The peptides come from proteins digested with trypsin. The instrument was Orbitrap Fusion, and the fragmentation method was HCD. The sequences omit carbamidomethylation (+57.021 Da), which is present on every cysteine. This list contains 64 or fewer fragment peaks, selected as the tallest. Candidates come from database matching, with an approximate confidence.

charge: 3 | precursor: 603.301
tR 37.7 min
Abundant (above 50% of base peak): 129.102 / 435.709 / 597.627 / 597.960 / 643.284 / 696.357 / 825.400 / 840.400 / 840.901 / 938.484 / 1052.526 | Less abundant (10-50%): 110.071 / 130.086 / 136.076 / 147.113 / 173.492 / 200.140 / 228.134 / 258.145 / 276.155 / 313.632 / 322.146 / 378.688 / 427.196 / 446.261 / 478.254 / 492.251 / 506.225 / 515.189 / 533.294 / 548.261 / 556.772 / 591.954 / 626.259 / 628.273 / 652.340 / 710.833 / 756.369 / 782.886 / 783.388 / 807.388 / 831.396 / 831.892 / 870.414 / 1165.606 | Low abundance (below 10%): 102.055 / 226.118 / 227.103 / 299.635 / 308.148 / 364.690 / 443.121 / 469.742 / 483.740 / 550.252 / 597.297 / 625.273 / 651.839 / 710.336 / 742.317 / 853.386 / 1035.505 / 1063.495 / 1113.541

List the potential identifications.
KDFDHINLEYSGLEK [firm]

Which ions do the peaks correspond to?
[(147.113, "y1"), (276.155, "y2"), (446.261, "y4"), (533.294, "y5"), (696.357, "y6"), (825.400, "y7"), (938.484, "y8"), (469.742, "y8(2+)"), (1052.526, "y9"), (1165.606, "y10"), (651.839, "y11(2+)"), (782.886, "y13(2+)"), (840.400, "y14(2+)"), (506.225, "b4"), (643.284, "b5"), (322.146, "b5(2+)"), (756.369, "b6"), (378.688, "b6(2+)"), (870.414, "b7"), (435.709, "b7(2+)"), (492.251, "b8(2+)"), (556.772, "b9(2+)"), (710.336, "b12(2+)"), (831.396, "b14(2+)"), (129.102, "y1-18"), (130.086, "y1-17"), (258.145, "y2-18"), (807.388, "y7-18"), (1035.505, "y9-17"), (831.892, "y14-17(2+)"), (226.118, "b2-18"), (227.103, "b2-17"), (625.273, "b5-18"), (626.259, "b5-17"), (313.632, "b5-17(2+)"), (853.386, "b7-17"), (427.196, "b7-17(2+)"), (483.740, "b8-17(2+)"), (548.261, "b9-17(2+)"), (597.297, "precursor-18(3+)"), (597.627, "precursor-17(3+)"), (200.140, "IN-28 internal"), (228.134, "IN internal"), (515.189, "DFDH internal"), (102.055, "immonium E"), (110.071, "immonium H"), (136.076, "immonium Y"), (597.960, "precursor-17(3+) iso1"), (652.340, "y11(2+) iso1"), (710.833, "b12(2+) iso1"), (783.388, "y13(2+) iso1"), (840.901, "y14(2+) iso1")]

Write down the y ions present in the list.
y1, y2, y4, y5, y6, y7, y8, y9, y10, y11, y13 and y14.

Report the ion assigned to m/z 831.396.
The ion b14(2+) gives the peak at m/z 831.396; it corresponds to the first 14 residues (KDFDHINLEYSGLE), charge 2+.

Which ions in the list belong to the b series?
b4, b5, b6, b7, b8, b9, b12 and b14.